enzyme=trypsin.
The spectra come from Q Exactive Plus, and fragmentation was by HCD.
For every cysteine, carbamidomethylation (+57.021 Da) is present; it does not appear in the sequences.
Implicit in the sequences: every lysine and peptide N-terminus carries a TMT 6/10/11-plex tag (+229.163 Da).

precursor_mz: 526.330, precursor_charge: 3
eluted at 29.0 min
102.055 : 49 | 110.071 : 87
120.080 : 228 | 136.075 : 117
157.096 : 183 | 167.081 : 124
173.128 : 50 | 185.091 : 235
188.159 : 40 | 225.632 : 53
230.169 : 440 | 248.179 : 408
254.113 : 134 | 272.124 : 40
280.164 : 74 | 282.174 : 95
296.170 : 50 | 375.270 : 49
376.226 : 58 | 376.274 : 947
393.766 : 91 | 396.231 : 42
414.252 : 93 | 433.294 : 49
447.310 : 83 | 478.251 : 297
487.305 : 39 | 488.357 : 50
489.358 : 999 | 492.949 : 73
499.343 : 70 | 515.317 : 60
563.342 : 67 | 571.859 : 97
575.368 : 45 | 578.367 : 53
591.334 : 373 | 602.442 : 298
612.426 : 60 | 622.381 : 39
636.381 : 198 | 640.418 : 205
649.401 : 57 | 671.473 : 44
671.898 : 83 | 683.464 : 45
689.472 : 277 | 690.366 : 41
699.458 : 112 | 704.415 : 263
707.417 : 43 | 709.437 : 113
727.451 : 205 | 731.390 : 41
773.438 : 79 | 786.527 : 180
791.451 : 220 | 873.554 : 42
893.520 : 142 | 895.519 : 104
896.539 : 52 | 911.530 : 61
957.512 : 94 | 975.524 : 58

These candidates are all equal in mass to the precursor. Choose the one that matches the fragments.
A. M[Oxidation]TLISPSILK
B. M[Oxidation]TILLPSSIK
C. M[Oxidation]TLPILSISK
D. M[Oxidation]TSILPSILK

Answer: A

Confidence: very strong
Annotated peaks: {"489.358": "y(2)", "376.274": "y(1)", "230.169": "cleaved tag", "591.334": "b(3)", "602.442": "y(3)", "478.251": "b(2)", "689.472": "y(4)", "704.415": "b(4)", "185.091": "int. SP", "791.451": "b(5)", "640.418": "b(4)-CH4SO", "727.451": "b(5)-CH4SO", "157.096": "int. SP-CO", "786.527": "y(5)", "254.113": "int. SPS-H2O", "167.081": "int. SP-H2O", "414.252": "b(2)-CH4SO", "393.766": "y(5)++", "773.438": "b(5)-H2O", "563.342": "a(3)", "911.530": "b(7)-CH4SO", "873.554": "y(6)", "272.124": "int. SPS"}